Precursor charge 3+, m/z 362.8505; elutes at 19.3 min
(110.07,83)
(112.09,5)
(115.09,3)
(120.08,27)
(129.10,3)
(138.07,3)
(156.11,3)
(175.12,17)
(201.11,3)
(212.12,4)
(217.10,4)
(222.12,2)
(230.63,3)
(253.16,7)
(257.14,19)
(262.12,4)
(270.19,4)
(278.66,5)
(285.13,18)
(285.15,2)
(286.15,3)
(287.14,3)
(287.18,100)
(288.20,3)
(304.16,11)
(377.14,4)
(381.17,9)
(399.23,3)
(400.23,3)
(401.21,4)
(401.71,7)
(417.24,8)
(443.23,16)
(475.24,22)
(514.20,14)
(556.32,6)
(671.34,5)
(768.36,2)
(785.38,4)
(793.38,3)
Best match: HFNDLRER [0.99]
Modifications: none | Theoretical neutral mass: 1085.5366 Da | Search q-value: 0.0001 | Observed mass: 1085.530 Da | Residues the ladder does not order: N3-D4
Ions assigned:
110.07	imm(H)
112.09	imm(R-NH3)
120.08	imm(F)
175.12	y(1)
222.12	y(3)-NH3(2+)
230.63	y(3)(2+)
257.14	a(2)
262.12	int FN
270.19	int LR
278.66	y(4)-NH3(2+)
285.13	b(2)
286.15	y(2)-H2O
287.14	y(2)-NH3
287.18	y(4)(2+)
304.16	y(2)
377.14	int FND
381.17	b(3)-H2O
399.23	int LRE
401.71	y(6)(2+)
443.23	y(3)-NH3
475.24	y(7)(2+)
514.20	b(4)
556.32	y(4)-NH3
671.34	y(5)-NH3
785.38	y(6)-NH3

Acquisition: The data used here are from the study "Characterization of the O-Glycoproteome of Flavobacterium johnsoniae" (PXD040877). Organism: Flavobacterium johnsoniae UW101. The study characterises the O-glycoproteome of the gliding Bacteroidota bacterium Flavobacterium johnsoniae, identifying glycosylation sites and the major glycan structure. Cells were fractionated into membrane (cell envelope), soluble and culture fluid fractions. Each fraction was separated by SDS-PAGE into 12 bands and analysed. Sample details: strain: UW101; material: soluble fraction; extract: SDS-PAGE gel bands, trypsin digest. Enzyme: trypsin. MS instrument: Orbitrap Fusion Lumos.